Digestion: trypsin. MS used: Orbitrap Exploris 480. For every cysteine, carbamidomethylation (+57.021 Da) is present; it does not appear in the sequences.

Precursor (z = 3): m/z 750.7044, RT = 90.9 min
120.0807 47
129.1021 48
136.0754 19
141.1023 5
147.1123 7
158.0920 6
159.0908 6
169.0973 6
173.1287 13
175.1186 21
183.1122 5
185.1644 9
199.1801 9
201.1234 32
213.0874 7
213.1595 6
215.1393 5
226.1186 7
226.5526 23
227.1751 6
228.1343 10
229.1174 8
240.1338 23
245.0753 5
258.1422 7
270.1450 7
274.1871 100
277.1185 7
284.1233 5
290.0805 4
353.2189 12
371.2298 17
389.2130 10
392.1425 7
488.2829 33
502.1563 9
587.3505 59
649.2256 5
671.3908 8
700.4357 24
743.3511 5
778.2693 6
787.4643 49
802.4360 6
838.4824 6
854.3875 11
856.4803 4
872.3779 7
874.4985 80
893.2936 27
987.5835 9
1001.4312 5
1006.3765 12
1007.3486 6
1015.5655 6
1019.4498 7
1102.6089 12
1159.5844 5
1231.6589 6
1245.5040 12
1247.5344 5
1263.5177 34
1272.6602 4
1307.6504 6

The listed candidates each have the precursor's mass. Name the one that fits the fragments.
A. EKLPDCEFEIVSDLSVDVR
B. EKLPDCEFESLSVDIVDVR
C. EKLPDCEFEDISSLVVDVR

EKLPDCEFEDISSLVVDVR, choice C.

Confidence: 0.99
What each peak is: 120.0807 immonium F | 158.0920 y1-NH3 | 173.1287 int IS-CO | 175.1186 y1 | 183.1122 int IS-H2O | 185.1644 int LV-CO | 201.1234 int IS | 213.0874 int PD | 213.1595 int LV | 229.1174 int DI | 240.1338 b2-H2O | 245.0753 int ED | 258.1422 b2 | 274.1871 y2 | 277.1185 int EF | 290.0805 int CE | 353.2189 b3-H2O | 371.2298 b3 | 389.2130 y3 | 392.1425 int FED | 488.2829 y4 | 502.1563 int PDCE | 587.3505 y5 | 649.2256 int PDCEF | 700.4357 y6 | 778.2693 int PDCEFE | 787.4643 y7 | 856.4803 y8-H2O | 872.3779 b7 | 874.4985 y8 | 987.5835 y9 | 1001.4312 b8-H2O | 1019.4498 b8 | 1102.6089 y10 | 1231.6589 y11 | 1245.5040 b10-H2O | 1263.5177 b10